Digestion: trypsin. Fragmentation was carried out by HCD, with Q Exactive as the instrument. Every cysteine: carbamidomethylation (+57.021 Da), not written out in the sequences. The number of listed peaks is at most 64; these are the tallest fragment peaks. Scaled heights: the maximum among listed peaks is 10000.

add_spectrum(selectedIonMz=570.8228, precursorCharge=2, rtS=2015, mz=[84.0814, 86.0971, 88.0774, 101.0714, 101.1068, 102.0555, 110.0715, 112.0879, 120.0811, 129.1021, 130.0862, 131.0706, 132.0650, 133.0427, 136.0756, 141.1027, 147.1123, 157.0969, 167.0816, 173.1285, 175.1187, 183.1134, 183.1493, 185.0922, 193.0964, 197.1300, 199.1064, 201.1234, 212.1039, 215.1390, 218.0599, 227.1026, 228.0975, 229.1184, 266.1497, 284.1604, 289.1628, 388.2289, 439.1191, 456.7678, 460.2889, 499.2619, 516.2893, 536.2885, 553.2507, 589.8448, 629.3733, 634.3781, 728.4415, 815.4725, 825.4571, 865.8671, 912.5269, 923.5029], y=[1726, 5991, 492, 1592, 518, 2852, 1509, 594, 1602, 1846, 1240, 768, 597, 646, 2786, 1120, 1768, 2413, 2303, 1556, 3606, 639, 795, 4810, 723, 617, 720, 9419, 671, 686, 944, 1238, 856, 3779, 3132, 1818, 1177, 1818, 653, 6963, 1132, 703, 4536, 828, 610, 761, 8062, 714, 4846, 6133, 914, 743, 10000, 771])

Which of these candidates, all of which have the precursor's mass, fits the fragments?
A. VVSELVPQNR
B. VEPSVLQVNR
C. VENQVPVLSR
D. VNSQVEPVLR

Answer: B, VEPSVLQVNR. Matched b and y ions by option: 2 for A, 10 for B, 4 for C and 1 for D.

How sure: very strong, 99%
Peak identities:
175.12	y1
289.16	y2
388.23	y3
516.29	y4
629.37	y5
728.44	y6
815.47	y7
912.53	y8
456.77	y8^2
229.12	b2
499.26	y4-17
201.12	a2
157.10	int. PS-28
167.08	int. PS-18
185.09	int. PS
199.11	int. EP-28
227.10	int. EP
266.15	int. PSV-18
284.16	int. PSV
86.10	immonium L/I
101.07	immonium Q
102.06	immonium E
112.09	immonium R-17